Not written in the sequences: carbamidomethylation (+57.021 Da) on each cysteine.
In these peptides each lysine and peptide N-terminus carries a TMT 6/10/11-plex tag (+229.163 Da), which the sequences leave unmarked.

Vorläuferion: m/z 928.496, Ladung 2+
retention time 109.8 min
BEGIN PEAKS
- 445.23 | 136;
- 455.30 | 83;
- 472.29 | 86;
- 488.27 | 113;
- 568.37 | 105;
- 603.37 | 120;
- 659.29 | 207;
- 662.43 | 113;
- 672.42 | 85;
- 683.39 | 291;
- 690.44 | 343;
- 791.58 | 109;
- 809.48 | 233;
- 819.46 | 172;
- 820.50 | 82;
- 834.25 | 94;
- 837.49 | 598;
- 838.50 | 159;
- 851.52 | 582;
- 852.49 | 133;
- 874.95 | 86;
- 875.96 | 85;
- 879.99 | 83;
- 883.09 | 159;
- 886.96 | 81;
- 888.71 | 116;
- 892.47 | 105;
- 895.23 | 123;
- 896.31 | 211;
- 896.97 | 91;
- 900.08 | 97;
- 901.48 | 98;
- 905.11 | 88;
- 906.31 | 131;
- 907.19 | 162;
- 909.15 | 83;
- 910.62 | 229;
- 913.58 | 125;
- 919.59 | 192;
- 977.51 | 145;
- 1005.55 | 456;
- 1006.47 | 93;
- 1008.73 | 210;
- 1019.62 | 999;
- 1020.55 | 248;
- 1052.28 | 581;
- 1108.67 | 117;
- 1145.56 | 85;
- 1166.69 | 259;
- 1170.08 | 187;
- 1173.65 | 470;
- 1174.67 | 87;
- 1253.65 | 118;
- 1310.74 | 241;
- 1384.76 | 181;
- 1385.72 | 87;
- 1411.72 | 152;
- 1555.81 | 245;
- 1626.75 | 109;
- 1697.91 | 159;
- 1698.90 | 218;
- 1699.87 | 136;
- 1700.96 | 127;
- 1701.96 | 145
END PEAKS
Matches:
1. AGSTGSFPAPAPNPSLR (0.99)
Mods: only the fixed ones
Elemental formula: C79[13C]4H131N22[15N]O25
Share of listed intensity explained: 59%
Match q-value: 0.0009
Source protein: SURP and G-patch domain-containing protein 1 (Sugp1, Q8CH02)
Species: Mus musculus
Precursor neutral mass: 1854.977 Da
Marked peaks:
BEGIN PEAKS
- 445.23 | 136 b3;
- 455.30 | 83 y4-NH3;
- 472.29 | 86 y4;
- 488.27 | 113 none;
- 568.37 | 105 y5-H2O;
- 603.37 | 120 b5;
- 659.29 | 207 none;
- 662.43 | 113 a6;
- 672.42 | 85 b6-H2O;
- 683.39 | 291 y6;
- 690.44 | 343 b6;
- 791.58 | 109 none;
- 809.48 | 233 a7;
- 819.46 | 172 b7-H2O;
- 820.50 | 82 b7-H2O isotope;
- 834.25 | 94 none;
- 837.49 | 598 b7;
- 838.50 | 159 b7 isotope;
- 851.52 | 582 y8;
- 852.49 | 133 y8 isotope;
- 874.95 | 86 none;
- 875.96 | 85 none;
- 879.99 | 83 none;
- 883.09 | 159 none;
- 886.96 | 81 none;
- 888.71 | 116 none;
- 892.47 | 105 none;
- 895.23 | 123 none;
- 896.31 | 211 none;
- 896.97 | 91 none;
- 900.08 | 97 none;
- 901.48 | 98 none;
- 905.11 | 88 none;
- 906.31 | 131 none;
- 907.19 | 162 none;
- 909.15 | 83 none;
- 910.62 | 229 none;
- 913.58 | 125 none;
- 919.59 | 192 precursor-H2O^2;
- 977.51 | 145 none;
- 1005.55 | 456 b9;
- 1006.47 | 93 b9 isotope;
- 1008.73 | 210 none;
- 1019.62 | 999 y10;
- 1020.55 | 248 y10 isotope;
- 1052.28 | 581 none;
- 1108.67 | 117 none;
- 1145.56 | 85 none;
- 1166.69 | 259 y11;
- 1170.08 | 187 none;
- 1173.65 | 470 b11;
- 1174.67 | 87 b11 isotope;
- 1253.65 | 118 y12;
- 1310.74 | 241 y13;
- 1384.76 | 181 b13;
- 1385.72 | 87 b13 isotope;
- 1411.72 | 152 y14;
- 1555.81 | 245 y16;
- 1626.75 | 109 none;
- 1697.91 | 159 none;
- 1698.90 | 218 none;
- 1699.87 | 136 none;
- 1700.96 | 127 none;
- 1701.96 | 145 none
END PEAKS

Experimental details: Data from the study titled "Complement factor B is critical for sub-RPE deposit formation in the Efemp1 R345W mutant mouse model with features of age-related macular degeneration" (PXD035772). Sample: Mus musculus. Protein digestion was performed with trypsin. Acquisition: CID on Orbitrap Fusion Lumos. Fragment masses are of low resolution, good to about 0.5 m/z.